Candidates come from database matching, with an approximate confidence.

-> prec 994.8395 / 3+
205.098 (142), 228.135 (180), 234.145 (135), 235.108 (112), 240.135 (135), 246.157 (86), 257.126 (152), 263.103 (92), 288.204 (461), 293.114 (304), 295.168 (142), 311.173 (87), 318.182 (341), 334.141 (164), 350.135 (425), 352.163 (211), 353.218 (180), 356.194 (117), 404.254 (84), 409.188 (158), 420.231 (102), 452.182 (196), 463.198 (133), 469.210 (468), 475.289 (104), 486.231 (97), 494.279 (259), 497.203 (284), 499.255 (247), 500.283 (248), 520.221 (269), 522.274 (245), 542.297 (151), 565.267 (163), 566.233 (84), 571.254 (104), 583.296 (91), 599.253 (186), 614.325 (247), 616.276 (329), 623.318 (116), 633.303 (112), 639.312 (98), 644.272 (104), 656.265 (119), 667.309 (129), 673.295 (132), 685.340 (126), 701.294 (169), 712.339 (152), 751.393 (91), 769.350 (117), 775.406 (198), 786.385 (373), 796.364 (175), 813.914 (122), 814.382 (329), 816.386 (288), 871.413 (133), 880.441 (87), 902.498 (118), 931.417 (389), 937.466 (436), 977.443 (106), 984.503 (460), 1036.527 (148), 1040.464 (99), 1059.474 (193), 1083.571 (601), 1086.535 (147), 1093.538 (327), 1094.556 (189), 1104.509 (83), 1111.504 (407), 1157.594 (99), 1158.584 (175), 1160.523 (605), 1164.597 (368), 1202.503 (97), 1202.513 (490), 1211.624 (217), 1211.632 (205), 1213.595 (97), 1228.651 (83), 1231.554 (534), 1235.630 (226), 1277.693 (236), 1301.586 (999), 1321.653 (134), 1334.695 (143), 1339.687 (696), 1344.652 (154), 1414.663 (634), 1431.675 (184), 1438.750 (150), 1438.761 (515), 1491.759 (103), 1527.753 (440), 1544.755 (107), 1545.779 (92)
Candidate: K[+57.0215]PTETQELVQQVLSLATQDSDNPDLR
How sure: long shot
Next best: KPTE[+57.0215]TQELVQQVLSLATQDSDNPDLR [long shot]; KPTETQE[+57.0215]LVQQVLSLATQDSDNPDLR [long shot]; [+57.0215]-KPTETQELVQQVLSLATQDSDNPDLR [long shot]
These differ only in where the modification sits.
Neutral mass: 2981.497 Da
Marked peaks under the best match: 288.204 [y2+] | 356.194 [int VQQ] | 500.283 [y4+] | 542.297 [b9++] | 614.325 [b5+] | 616.276 [y11++] | 712.339 [y6-NH3+] | 813.914 [y15-NH3++] | 816.386 [y7+] | 871.413 [b7+] | 931.417 [y8+] | 984.503 [b8+] | 1059.474 [y9+] | 1083.571 [b9+] | 1160.523 [y10+] | 1211.624 [b10+] | 1231.554 [y11+] | 1235.630 [y22++] | 1339.687 [b11+] | 1344.652 [y12+] | 1414.663 [y13-NH3+] | 1431.675 [y13+] | 1438.750 [b12+] | 1491.759 [p++] | 1527.753 [y14-NH3+] | 1544.755 [y14+]

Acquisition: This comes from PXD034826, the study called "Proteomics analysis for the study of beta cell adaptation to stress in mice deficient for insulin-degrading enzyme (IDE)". Sample organism: Mus musculus. Digestion: trypsin. Measurements were performed with timsTOF as the instrument. These are deconvoluted peaks, so an ion of higher charge, the precursor included, can appear at its 1+ m/z.